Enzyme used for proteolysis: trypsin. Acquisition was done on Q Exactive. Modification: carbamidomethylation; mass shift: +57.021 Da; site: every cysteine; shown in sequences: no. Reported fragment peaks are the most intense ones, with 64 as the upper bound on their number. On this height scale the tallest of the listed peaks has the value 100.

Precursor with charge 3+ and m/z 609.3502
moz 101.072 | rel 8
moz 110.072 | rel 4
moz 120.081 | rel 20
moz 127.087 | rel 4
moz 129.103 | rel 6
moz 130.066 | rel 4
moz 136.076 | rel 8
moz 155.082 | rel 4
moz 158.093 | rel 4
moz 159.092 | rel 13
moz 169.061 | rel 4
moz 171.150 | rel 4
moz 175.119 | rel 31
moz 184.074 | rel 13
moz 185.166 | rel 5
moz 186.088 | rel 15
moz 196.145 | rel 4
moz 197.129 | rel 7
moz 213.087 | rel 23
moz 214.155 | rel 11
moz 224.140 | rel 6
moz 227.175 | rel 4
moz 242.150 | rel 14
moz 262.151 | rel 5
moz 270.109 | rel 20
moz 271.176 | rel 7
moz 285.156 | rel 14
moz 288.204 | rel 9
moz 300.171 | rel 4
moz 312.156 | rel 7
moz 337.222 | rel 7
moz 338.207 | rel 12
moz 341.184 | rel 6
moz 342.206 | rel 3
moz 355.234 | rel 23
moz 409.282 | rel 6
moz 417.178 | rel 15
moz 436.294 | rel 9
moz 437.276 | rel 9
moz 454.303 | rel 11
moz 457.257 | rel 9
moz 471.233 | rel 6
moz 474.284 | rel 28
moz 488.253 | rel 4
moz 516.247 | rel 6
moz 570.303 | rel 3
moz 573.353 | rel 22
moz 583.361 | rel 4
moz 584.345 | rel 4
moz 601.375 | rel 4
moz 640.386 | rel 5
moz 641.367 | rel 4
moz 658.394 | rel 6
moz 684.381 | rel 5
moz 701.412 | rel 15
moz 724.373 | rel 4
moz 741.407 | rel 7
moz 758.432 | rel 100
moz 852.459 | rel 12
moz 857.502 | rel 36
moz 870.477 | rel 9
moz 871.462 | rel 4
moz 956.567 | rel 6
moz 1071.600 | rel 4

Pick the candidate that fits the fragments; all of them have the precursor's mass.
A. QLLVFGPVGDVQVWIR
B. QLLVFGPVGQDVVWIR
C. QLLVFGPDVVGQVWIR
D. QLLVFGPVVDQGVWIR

C, namely QLLVFGPDVVGQVWIR. Per candidate, the matched b and y ions number 11 for A, 10 for B, 15 for C and 11 for D.

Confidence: high
Peak identities: [(758.432, "y6"), (857.502, "y7"), (175.119, "y1"), (474.284, "y3"), (213.087, "int PD"), (355.234, "b3"), (573.353, "y4"), (120.081, "imm F"), (270.109, "int GPD"), (186.088, "int GQ"), (701.412, "y5"), (417.178, "int FGPD"), (285.156, "int VGQ"), (242.150, "b2"), (159.092, "imm W"), (852.459, "b8-H2O"), (338.207, "b3-NH3"), (214.155, "a2"), (454.303, "b4"), (437.276, "b4-NH3"), (436.294, "b4-H2O"), (870.477, "b8"), (288.204, "y2"), (457.257, "y3-NH3"), (101.072, "a1"), (337.222, "b3-H2O"), (741.407, "y6-NH3"), (312.156, "int PDV"), (271.176, "y2-NH3"), (471.233, "int GQVW"), (224.140, "b2-H2O"), (658.394, "b6"), (956.567, "y8"), (640.386, "b6-H2O"), (684.381, "y5-NH3"), (601.375, "b5"), (227.175, "int LL"), (127.087, "int GP-CO"), (158.093, "y1-NH3"), (583.361, "b5-H2O"), (1071.600, "y9"), (584.345, "b5-NH3"), (155.082, "int GP"), (300.171, "int WI"), (641.367, "b6-NH3")]